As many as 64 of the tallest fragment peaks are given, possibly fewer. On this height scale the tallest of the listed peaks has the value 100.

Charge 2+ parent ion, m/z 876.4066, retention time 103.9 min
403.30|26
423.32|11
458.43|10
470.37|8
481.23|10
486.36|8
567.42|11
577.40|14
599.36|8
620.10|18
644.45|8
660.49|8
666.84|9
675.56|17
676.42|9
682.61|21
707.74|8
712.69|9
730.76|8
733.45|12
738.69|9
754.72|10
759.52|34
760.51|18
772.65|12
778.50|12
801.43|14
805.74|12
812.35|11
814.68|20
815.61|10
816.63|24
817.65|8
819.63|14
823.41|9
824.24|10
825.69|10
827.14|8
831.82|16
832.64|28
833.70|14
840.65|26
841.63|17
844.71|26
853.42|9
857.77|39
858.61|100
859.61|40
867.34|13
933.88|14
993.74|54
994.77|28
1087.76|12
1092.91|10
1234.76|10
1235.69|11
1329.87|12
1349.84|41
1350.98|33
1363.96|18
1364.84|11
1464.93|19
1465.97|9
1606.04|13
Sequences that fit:
#1 C(pam)LDPC(cam)VISQEIM(ox)EK | 35%
#2 other | 65%
Observed mass: 1750.799 Da
Marked peaks: {"993.74": "y8", "1349.84": "y11", "759.52": "b6", "1350.98": "y11 13C", "994.77": "y8 13C", "403.30": "b3", "1464.93": "y12", "760.51": "b6 13C", "675.56": "y11²⁺", "1087.76": "b9", "1329.87": "b11", "423.32": "y3", "1234.76": "y10-H2O", "1465.97": "y12 13C", "660.49": "b5"}

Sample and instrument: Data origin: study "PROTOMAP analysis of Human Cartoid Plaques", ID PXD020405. Origin (species): Homo sapiens. The study compares the proteome of ruptured (ulcerated) regions of human carotid atherosclerotic plaques with stable plaque tissue from the same specimens, using the PROTOMAP approach. Experimental condition: material: carotid atherosclerotic plaque tissue; clinical group: carotid atherosclerosis; method: SDS-PAGE in-gel tryptic digest, label-free LC-MS/MS; fraction: gel band 17. Proteins were subjected to digestion with trypsin. Fragmentation was done with CID. Fragments were measured at unit resolution, so match them within 0.5 m/z.